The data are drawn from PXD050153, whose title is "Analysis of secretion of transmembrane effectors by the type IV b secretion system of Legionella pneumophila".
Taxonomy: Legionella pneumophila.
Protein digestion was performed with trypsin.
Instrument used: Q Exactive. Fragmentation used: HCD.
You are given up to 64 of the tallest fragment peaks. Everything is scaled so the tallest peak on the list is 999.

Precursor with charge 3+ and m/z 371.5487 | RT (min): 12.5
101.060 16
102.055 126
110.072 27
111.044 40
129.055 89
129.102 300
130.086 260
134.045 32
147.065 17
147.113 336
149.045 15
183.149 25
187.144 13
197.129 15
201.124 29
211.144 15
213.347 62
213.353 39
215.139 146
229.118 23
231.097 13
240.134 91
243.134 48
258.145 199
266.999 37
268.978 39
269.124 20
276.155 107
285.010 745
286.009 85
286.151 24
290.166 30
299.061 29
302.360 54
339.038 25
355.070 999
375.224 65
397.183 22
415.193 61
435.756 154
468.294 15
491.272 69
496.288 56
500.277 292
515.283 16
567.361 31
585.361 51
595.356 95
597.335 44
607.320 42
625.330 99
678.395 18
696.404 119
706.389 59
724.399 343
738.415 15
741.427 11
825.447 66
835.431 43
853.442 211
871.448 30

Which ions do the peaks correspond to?
147.113 is y1+ +K; 276.155 is y2+ +E; 375.224 is y3+ +V; 585.361 is y5+ +PI; 435.756 is y7++ +ER; 500.277 is y8++ +E; 243.134 is b2+ +IE; 625.330 is b5+ +ERP; 738.415 is b6+ +I; 129.102 is y1-H2O+; 130.086 is y1-NH3+; 258.145 is y2-H2O+; 491.272 is y8-H2O++; 607.320 is b5-H2O+; 215.139 is a2+; 597.335 is a5+; 397.183 is internal-EER-H2O; 415.193 is internal-EER; 496.288 is internal-ERPI; 102.055 is Imm-E

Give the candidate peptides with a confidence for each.
IEERPIVEK [0.99]

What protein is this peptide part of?
Dihydrolipoyllysine-residue succinyltransferase component of 2-oxoglutarate dehydrogenase complex (C3928_03330, A0A2S6F615), residues 355 to 363; it is shared, with other genes numbering 2.

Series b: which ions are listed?
b2, b5 and b6.

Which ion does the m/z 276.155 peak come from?
That peak, m/z 276.155, is y2+: the last 2 residues (EK), charge 1+.

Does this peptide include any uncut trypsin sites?
No, none.